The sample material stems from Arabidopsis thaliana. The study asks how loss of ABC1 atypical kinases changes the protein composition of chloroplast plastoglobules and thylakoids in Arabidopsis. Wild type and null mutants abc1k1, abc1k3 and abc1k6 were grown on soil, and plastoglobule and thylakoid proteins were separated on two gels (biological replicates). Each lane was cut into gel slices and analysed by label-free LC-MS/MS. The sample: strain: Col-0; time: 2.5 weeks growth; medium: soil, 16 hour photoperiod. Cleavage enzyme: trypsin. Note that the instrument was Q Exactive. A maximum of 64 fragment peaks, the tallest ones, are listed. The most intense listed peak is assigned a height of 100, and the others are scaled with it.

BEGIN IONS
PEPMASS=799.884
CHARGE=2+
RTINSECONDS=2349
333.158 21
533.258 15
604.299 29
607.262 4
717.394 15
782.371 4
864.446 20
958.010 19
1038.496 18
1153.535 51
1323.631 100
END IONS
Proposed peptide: FQGLDC[Propionamide]FLAGDDVK (prob. 90%)
Modified residues: propionamide on C6
Calculated monoisotopic mass: 1597.7446 Da
Share of listed intensity explained: 86%
Bonds covered: 7 of 13
Peak labels: 333.158 b3+; 533.258 y5+; 604.299 y6+; 864.446 y8+; 1038.496 y9+; 1153.535 y10+; 1323.631 y12+